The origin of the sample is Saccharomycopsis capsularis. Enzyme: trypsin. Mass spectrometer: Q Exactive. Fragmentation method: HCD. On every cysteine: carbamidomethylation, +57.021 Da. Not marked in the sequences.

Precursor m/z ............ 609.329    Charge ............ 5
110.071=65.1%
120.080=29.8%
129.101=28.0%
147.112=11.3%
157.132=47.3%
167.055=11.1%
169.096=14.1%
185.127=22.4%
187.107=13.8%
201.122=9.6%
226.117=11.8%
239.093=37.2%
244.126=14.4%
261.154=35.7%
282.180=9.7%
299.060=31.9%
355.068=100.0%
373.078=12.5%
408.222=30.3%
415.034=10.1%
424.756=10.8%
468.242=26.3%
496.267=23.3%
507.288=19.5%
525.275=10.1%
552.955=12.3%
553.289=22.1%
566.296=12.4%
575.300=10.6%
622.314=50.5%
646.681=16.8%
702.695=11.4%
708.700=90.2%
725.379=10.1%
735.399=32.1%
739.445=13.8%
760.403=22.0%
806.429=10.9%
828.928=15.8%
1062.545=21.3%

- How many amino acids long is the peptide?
  Length: 28 residues.

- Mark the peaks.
  y1 +K (147.11) | y2 +N (261.15) | y3 +F (408.22) | y4 +V (507.29) | y5 +D (622.31) | y6 +L (735.40) | y7 +A (806.43) | y10++ +ADI (553.29) | b7 (739.45) | b9++ +HD (496.27) | b11++ +GT (575.30) | b14++ +WIA (760.40) | b15++ +H (828.93) | b15+++ (552.96) | b18+++ +PAI (646.68) | b20++ +AD (1062.55) | b20+++ (708.70) | y1-H2O (129.10) | y2-NH3 (244.13) | b11-H2O++ (566.30) | internal-LA-CO (157.13) | internal-PA (169.10) | internal-LA (185.13) | internal-PAI (282.18) | internal-PAIAD (468.24) | imm(H) (110.07) | imm(F) (120.08)

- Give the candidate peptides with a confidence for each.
  LREVLAGHDGTWIAHPAIADIALDVFNK - very high

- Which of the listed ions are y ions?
  y1, y2, y3, y4, y5, y6, y7 and y10.

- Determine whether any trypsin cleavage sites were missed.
  The missed-cleavage count is 1, with no cut after R2.

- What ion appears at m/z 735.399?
  m/z 735.399 is labelled y6, which refers to the last 6 residues (LDVFNK), charge 1+.